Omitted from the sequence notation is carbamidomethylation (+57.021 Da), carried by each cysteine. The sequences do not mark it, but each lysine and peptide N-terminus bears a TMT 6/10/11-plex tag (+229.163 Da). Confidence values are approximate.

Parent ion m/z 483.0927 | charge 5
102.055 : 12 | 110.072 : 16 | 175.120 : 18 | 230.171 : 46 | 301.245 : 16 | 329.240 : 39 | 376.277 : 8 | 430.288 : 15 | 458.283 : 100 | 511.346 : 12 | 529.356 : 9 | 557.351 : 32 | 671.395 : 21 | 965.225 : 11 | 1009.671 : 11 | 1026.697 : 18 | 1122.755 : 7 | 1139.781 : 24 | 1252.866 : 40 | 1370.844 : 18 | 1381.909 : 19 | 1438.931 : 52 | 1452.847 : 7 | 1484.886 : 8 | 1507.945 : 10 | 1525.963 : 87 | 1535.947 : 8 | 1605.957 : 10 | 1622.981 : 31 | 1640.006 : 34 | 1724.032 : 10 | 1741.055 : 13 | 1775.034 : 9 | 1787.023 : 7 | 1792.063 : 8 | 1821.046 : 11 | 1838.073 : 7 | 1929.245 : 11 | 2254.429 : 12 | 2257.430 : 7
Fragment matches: 175.120 [y1 +R], 1026.697 [y4 +HKK], 1139.781 [y5 +I], 1252.866 [y6 +I], 1381.909 [y7 +E], 1438.931 [y8 +G], 1525.963 [y9 +S], 1640.006 [y10 +N], 1741.055 [y11 +T], 329.240 [b1 +V], 458.283 [b2 +E], 557.351 [b3 +V], 671.395 [b4 +N], 1009.671 [y4-NH3], 1122.755 [y5-NH3], 1507.945 [y9-H2O], 1622.981 [y10-NH3], 1724.032 [y11-NH3], 1838.073 [y12-NH3], 301.245 [a1], 430.288 [a2], 529.356 [a3], 102.055 [Imm-E], 110.072 [Imm-H], 230.171 [tag ion]
Suggested sequence: VEVNTNSGEIIHKKR
Estimated confidence: 99%
Not ruled out: n/a
PTMs: only the fixed ones
Elemental formula: C97[13C]12H186N27[15N]3O30
Monoisotopic mass: 2410.4265 Da
Error: +0.3 ppm
Matched intensity: 82%
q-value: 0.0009
Precursor neutral mass: 2410.427 Da
Order not fixed by the main ion series: H12-K14

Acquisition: The origin of the sample is Homo sapiens. Sample details: strain: iPSC line with NKX2-1 GFP and SFTPC tdTomato reporters; material: iPSC-derived alveolar epithelial type 2 cells; genotype: doxycycline-inducible KRAS G12D in AAVS1; extract: whole proteome; tmt mix: doxycycline vs vehicle. Digested with trypsin. The peptides were measured on Q Exactive HF-X. Where isotope peaks gave a fragment's charge, it was converted to its singly charged m/z.